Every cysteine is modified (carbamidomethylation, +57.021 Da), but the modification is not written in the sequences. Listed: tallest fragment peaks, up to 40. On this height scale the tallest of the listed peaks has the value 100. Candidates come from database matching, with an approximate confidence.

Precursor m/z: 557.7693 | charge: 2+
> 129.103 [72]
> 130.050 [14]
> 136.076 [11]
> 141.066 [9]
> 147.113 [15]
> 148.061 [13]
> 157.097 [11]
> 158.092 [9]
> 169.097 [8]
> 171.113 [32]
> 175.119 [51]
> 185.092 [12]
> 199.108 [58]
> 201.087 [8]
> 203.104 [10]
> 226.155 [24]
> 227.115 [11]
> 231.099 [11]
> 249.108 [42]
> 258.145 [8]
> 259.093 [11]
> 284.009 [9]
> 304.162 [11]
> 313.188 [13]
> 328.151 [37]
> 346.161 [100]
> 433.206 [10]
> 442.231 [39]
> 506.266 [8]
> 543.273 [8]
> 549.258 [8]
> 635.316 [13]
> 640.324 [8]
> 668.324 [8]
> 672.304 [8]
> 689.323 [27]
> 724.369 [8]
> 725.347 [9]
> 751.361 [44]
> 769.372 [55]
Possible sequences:
1. SPKEPETPTE, very strong
Molecular formula: C47H75N11O20 | Theoretical neutral mass: 1113.5190 Da | Backbone bonds with an ion: 7 of 9 | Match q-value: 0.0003 | Protein: Filensin (BFSP1, Q12934) | Protein positions: 454-463 | Neutral mass: 1113.524 Da | Specificity: one end was not made by the enzyme | Stretches of unproven order: S1-P2, P5-E6
Ion assignments:
> 129.103 [72] none
> 130.050 [14] y(1)-H2O
> 136.076 [11] none
> 141.066 [9] none
> 147.113 [15] none
> 148.061 [13] y(1)
> 157.097 [11] a(2)
> 158.092 [9] none
> 169.097 [8] none
> 171.113 [32] TP-CO internal
> 175.119 [51] none
> 185.092 [12] b(2)
> 199.108 [58] TP internal
> 201.087 [8] none
> 203.104 [10] none
> 226.155 [24] PK internal
> 227.115 [11] none
> 231.099 [11] y(2)-H2O
> 249.108 [42] y(2)
> 258.145 [8] KE internal
> 259.093 [11] none
> 284.009 [9] none
> 304.162 [11] none
> 313.188 [13] b(3)
> 328.151 [37] y(3)-H2O
> 346.161 [100] y(3)
> 433.206 [10] none
> 442.231 [39] b(4)
> 506.266 [8] none
> 543.273 [8] none
> 549.258 [8] precursor-NH3(2+)
> 635.316 [13] none
> 640.324 [8] none
> 668.324 [8] b(6)
> 672.304 [8] none
> 689.323 [27] none
> 724.369 [8] none
> 725.347 [9] none
> 751.361 [44] b(7)-H2O
> 769.372 [55] b(7)

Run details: Sample origin: Homo sapiens. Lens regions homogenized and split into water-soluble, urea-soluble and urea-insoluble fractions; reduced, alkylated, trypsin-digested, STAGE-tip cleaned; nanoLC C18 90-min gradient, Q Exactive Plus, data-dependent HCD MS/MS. Experimental condition: material: lens fiber cells; extract: urea-insoluble fraction; lens region: cortex. Proteins were proteolysed with trypsin. Peptides were fragmented with HCD.